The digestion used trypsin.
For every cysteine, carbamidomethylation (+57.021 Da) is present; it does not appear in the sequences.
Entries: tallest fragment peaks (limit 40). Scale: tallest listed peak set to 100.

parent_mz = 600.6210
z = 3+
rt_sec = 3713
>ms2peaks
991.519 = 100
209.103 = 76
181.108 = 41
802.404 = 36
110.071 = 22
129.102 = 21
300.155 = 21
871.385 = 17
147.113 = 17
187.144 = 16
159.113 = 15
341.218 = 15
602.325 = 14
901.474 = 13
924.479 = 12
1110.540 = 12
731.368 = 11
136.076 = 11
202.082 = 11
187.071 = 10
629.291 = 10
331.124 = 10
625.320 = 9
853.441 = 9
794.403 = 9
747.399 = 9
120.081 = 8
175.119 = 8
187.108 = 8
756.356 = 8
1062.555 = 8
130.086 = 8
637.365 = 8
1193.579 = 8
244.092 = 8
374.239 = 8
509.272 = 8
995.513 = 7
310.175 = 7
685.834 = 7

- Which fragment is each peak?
  129.102,y1-18
147.113,y1
159.113,a2
924.479,y9
1110.540,y11
629.291,y12^2+
853.441,y8
120.081,imm(F)
187.108,b2
130.086,y1-17
637.365,y6
1193.579,y12-64
509.272,y5
995.513,y10
685.834,y13^2+

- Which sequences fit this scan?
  {"VSNELM[Oxidation]DAATDKGSAFK": "99%"}